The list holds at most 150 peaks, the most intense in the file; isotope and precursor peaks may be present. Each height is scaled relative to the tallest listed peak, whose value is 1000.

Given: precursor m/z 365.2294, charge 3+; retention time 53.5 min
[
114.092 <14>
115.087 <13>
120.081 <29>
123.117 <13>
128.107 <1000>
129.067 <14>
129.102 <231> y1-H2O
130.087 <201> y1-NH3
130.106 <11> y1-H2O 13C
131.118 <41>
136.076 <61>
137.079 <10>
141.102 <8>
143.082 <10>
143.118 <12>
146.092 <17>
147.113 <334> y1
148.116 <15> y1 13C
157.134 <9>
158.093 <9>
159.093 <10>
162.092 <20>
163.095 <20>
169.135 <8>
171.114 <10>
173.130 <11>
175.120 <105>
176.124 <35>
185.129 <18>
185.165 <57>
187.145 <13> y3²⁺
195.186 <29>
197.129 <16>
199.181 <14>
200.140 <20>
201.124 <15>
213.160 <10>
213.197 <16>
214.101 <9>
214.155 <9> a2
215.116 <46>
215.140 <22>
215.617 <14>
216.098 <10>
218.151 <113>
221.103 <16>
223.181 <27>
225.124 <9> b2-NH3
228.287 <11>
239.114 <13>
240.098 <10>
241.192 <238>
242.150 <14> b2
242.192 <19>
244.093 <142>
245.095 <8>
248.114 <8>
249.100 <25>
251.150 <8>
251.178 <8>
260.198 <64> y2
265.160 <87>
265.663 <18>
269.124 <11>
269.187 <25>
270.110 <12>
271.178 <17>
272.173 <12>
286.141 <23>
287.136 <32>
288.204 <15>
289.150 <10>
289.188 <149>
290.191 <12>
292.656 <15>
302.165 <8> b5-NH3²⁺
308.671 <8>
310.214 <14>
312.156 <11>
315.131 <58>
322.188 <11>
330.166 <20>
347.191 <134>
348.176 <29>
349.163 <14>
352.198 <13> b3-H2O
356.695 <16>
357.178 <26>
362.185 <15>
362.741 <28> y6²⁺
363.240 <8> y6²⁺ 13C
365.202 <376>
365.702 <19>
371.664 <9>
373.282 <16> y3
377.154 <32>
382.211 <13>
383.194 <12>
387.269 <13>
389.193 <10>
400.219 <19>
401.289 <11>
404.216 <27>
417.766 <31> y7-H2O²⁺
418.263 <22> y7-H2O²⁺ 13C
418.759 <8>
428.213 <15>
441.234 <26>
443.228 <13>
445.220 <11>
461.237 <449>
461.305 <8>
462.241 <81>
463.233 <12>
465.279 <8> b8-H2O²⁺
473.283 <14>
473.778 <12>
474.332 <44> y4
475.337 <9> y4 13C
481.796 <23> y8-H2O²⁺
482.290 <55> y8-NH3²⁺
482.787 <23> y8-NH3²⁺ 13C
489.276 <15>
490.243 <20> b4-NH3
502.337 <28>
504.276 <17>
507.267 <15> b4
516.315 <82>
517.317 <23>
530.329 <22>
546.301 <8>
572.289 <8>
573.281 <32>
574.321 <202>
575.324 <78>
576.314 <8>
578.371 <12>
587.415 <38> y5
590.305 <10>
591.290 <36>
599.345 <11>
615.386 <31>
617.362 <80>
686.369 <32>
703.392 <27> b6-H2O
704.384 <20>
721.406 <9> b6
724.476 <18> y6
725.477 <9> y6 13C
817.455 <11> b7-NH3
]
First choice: LQQHLTLLK 99%
PTMs: none | Elemental formula: C50H88N14O13 | Theoretical neutral mass: 1092.6655 Da | Error: +0.8 ppm | Explained intensity: 21% | Bond coverage: 7 of 8 | Observed mass: 1092.666 Da | Stretches of unproven order: L1-Q2

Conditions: Source organism: Bombyx mori. Recorded for this sample: material: whole animal; time: pupa, day 3 post-pupation; stage: pupa. Enzymatic digestion was performed using trypsin. Mass spectrometer Orbitrap Exploris 480, fragmentation HCD.